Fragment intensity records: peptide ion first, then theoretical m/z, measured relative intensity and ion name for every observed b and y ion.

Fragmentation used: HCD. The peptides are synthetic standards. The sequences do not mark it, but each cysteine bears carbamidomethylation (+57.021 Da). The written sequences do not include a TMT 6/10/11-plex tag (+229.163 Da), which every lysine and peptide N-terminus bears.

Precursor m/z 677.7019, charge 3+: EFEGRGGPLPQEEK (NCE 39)
359.213 41 b1
376.276 47 y1
381.713 4 y4(2+)
424.727 14 b5(2+)
430.240 33 y5(2+)
453.238 4 b6(2+)
481.748 12 b7(2+)
505.318 41 y2
506.281 20 b2
530.275 14 b8(2+)
586.817 20 b9(2+)
634.361 43 y3
635.324 41 b3
692.345 12 b4
698.891 35 y11(2+)
762.419 22 y4
763.412 14 y12(2+)
763.894 20 b12(2+)
828.415 16 b13(2+)
836.946 31 y13(2+)
848.446 4 b5
859.472 100 y5
905.468 2 b6
962.489 4 b7
972.556 4 y6
1059.542 4 b8
1069.609 4 y7
1126.631 4 y8
1172.626 10 b9
1183.652 6 y9

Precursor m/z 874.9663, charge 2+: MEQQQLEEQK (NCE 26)
361.211 54 b1
376.276 65 y1
490.253 100 b2
504.334 75 y2
618.312 58 b3
633.377 80 y3
746.370 53 b4
762.419 62 y4
987.513 65 b6
1003.562 44 y6
1116.556 77 b7
1131.621 31 y7
1245.598 70 b8
1259.679 52 y8
1373.657 41 b9
1388.722 54 y9

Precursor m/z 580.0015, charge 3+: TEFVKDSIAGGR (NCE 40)
175.119 40 y1
232.140 4 y2
289.162 11 y3
331.218 16 b1
360.199 17 y4
460.260 31 b2
473.283 13 y5
516.804 7 y8(2+)
532.331 13 b5(2+)
560.315 100 y6
566.338 8 y9(2+)
589.845 57 b6(2+)
607.329 27 b3
633.361 42 b7(2+)
639.872 18 y10(2+)
675.342 15 y7
689.903 14 b8(2+)
704.393 13 y11(2+)
706.397 14 b4
725.421 9 b9(2+)
753.932 6 b10(2+)
782.443 21 b11(2+)
1032.600 4 y8
1131.668 3 y9
1278.737 1 y10

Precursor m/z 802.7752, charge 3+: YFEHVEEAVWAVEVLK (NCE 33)
376.276 29 y1
403.705 17 b4(2+)
453.240 8 b5(2+)
489.360 30 y2
517.761 15 b6(2+)
582.282 47 b7(2+)
588.428 20 y3
617.801 100 b8(2+)
667.335 36 b9(2+)
669.345 6 b3
717.471 26 y4
760.375 11 b10(2+)
795.893 34 b11(2+)
806.403 7 b4
816.539 22 y5
845.427 3 b12(2+)
887.576 17 y6
905.472 5 b5
909.949 2 b13(2+)
1034.514 1 b6
1073.656 12 y7
1163.557 1 b7
1172.724 2 y8
1234.594 3 b8
1333.663 3 b9

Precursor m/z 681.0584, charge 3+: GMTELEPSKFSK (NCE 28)
287.192 4 b1
376.276 5 y1
418.232 6 b2
463.308 5 y2
484.321 3 y4(2+)
519.280 2 b3
576.363 100 y6(2+)
610.376 6 y3
640.884 6 y7(2+)
648.322 9 b4
697.426 11 y8(2+)
716.400 7 b9(2+)
761.406 4 b5
761.948 2 y9(2+)
789.934 3 b10(2+)
812.472 5 y10(2+)
833.450 2 b11(2+)
877.992 1 y11(2+)
890.449 17 b6
1151.719 2 y6